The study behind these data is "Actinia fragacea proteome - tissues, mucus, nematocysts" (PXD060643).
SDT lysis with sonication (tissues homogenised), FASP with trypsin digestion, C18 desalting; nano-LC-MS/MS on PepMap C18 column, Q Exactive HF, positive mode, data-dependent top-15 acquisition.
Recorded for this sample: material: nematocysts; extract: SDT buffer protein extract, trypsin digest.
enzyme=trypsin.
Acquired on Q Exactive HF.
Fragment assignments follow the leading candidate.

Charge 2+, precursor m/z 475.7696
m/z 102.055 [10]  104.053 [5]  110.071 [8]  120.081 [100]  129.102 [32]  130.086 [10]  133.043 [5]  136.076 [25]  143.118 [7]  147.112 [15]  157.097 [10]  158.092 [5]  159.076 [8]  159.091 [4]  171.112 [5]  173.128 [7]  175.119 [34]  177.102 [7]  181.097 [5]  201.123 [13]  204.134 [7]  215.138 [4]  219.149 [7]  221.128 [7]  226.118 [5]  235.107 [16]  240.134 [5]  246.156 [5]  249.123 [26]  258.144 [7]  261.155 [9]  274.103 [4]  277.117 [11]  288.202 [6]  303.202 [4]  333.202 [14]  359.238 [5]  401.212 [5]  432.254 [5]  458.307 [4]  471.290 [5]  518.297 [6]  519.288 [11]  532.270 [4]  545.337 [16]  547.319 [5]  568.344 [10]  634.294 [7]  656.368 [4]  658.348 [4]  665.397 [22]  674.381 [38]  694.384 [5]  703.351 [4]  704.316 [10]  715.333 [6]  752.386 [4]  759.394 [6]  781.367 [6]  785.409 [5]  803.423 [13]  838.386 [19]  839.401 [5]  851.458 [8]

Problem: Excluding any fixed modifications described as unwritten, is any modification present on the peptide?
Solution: No, none to report.

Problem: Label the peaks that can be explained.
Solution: y1 +K at 147.11 | y2 +G at 204.13 | y3 +V at 303.20 | y9 at 851.46 | b2 +VG at 157.10 | y1-NH3 at 130.09 | a2 at 129.10 | F immonium at 120.08

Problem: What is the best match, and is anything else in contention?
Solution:
#1 VGASSVFVGK | 0.99
Probable second peptide in the scan: FEESVIAR (2+, m/z 475.75): y1 at 175.12 | y2 at 246.16 | b2 at 277.12 | y3 at 359.24 | y4 at 458.31 | y5 at 545.34 | y6 at 674.38 | y7 at 803.42